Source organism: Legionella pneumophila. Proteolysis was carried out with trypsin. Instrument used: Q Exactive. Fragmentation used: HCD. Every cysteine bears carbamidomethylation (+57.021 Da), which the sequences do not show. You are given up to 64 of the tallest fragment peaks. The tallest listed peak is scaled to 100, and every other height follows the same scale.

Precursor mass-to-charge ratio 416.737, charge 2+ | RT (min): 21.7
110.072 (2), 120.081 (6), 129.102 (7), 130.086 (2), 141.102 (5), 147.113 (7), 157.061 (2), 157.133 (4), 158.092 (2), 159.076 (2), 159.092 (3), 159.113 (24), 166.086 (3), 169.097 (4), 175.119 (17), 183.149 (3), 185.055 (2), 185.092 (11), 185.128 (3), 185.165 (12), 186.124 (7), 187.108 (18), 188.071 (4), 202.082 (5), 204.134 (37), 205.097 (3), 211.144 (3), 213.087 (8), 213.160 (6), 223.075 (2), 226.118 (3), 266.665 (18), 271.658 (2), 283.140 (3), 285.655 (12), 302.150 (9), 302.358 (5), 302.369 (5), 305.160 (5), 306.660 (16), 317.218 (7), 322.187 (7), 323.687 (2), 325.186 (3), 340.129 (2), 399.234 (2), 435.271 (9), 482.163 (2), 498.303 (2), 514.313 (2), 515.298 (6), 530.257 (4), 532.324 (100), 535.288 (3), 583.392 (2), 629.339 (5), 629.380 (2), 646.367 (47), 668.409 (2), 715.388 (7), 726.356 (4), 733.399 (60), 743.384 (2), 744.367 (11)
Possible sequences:
#1 VSNPIFR	0.99
Modifications: none
Chemical formula: C38H61N11O10
Monoisotopic mass: 831.4603 Da
Share of listed intensity explained: 61%
Cleavages seen: 6 of 6
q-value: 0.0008
Order not fixed by the main ion series: none
Annotated peaks:
mz,ion
120.08,F immonium
158.09,y1-NH3
159.11,a2
169.10,b2-H2O
175.12,y1
183.15,PI-CO internal
187.11,b2
202.08,SN internal
211.14,PI internal
266.67,y4(2+)
283.14,b3-H2O
305.16,y2-NH3
322.19,y2
323.69,y5(2+)
325.19,NPI internal
435.27,y3
514.31,y4-H2O
515.30,y4-NH3
532.32,y4
629.34,y5-NH3
646.37,y5
715.39,y6-H2O
733.40,y6